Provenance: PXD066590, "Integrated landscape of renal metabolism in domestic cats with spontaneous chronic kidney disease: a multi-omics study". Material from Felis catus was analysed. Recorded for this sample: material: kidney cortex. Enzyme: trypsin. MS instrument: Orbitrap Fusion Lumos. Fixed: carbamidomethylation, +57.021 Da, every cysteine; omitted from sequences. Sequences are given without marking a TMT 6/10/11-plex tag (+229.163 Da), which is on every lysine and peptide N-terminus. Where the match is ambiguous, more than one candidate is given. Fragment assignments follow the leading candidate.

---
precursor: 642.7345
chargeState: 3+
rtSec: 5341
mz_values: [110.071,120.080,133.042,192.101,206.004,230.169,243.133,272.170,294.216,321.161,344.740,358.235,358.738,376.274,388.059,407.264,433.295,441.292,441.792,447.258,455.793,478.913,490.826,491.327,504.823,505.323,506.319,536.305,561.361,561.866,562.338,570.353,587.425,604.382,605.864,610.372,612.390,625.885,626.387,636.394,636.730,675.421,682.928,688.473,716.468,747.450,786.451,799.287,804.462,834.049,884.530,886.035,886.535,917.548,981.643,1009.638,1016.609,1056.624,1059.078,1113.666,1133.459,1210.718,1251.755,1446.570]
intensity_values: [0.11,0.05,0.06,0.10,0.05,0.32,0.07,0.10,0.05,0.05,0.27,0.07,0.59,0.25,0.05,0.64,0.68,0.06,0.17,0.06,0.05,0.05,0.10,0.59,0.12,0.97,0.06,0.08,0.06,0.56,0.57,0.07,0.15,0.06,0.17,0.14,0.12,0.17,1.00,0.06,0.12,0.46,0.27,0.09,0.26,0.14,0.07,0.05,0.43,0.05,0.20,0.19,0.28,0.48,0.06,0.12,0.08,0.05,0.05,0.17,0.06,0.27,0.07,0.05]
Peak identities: 230.169 (cleaved tag), 243.133 (LE internal), 294.216 (b1^2+), 358.738 (b2^2+), 376.274 (y1), 407.264 (b3^2+), 433.295 (y2), 447.258 (y10^3+), 455.793 (b4^2+), 505.323 (b5^2+), 536.305 (PPVLE internal), 561.866 (b6^2+), 562.338 (y3), 587.425 (b1), 605.864 (y9^2+), 626.387 (b7^2+), 636.730 (parent-18^3+), 675.421 (y4), 682.928 (b8^2+), 688.473 (a2), 716.468 (b2), 747.450 (b9^2+), 786.451 (y5-18), 804.462 (y5), 917.548 (y6), 981.643 (a5), 1009.638 (b5), 1016.609 (y7), 1113.666 (y8), 1210.718 (y9), 1251.755 (b7)
Peptide call: KEPPVLELEGK, near certain
Formula: C80[13C]12H155N16[15N]3O24
Calculated mass: 1925.1806 Da
Explained intensity: 71%
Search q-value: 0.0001
From protein: Adenylyl cyclase-associated protein (CAP1, A0ABI8AJ08)
Position in protein: 321-331
Protein's organism: Felis catus
Measured neutral mass: 1925.182 Da